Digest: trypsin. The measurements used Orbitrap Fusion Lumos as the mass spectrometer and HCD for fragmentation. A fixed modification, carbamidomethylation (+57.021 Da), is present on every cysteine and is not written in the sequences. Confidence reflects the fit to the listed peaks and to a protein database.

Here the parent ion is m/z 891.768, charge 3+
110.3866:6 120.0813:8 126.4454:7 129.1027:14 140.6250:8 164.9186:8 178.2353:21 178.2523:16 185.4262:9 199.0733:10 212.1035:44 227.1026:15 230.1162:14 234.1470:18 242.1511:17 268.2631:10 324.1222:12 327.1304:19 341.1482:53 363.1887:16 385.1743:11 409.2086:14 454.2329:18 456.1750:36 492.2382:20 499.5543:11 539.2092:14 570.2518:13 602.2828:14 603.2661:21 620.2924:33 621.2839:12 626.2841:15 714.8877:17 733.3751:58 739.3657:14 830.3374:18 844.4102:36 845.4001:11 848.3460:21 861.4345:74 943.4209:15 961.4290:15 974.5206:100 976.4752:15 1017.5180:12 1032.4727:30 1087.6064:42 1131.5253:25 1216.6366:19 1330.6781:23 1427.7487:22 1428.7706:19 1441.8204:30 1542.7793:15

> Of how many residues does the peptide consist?
Number of residues: 24.

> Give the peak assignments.
y2 +SK = 234.1470; y3 +E = 363.1887; y4 +E = 492.2382; y5 +Q = 620.2924; y6 +L = 733.3751; y7 +Q = 861.4345; y8 +I = 974.5206; y9 +I = 1087.6064; y10 +E = 1216.6366; y11 +N = 1330.6781; y12 +P = 1427.7487; y13 +D = 1542.7793; b4 = 327.1304; b5 +E = 456.1750; b8 +TQY = 848.3460; b9 +L = 961.4290; b10 +A = 1032.4727; b11 +V = 1131.5253; y1-H2O = 129.1027; y5-H2O = 602.2828; y5-NH3 = 603.2661; y7-NH3 = 844.4102; b6-H2O = 539.2092; b8-H2O = 830.3374; b9-H2O = 943.4209; internal-PN = 212.1035; internal-PE = 227.1026; internal-TQ = 230.1162; internal-IQ = 242.1511; internal-PNE = 341.1482; internal-GPET = 385.1743; internal-PNEI = 454.2329

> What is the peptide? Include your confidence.
DGGPETQYLAVDPNEIIQLQEESK
Probability correct: 99%

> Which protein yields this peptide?
Delta(9)-fatty-acid desaturase fat-6 (fat-6, G5EGN2), residues 16 to 39.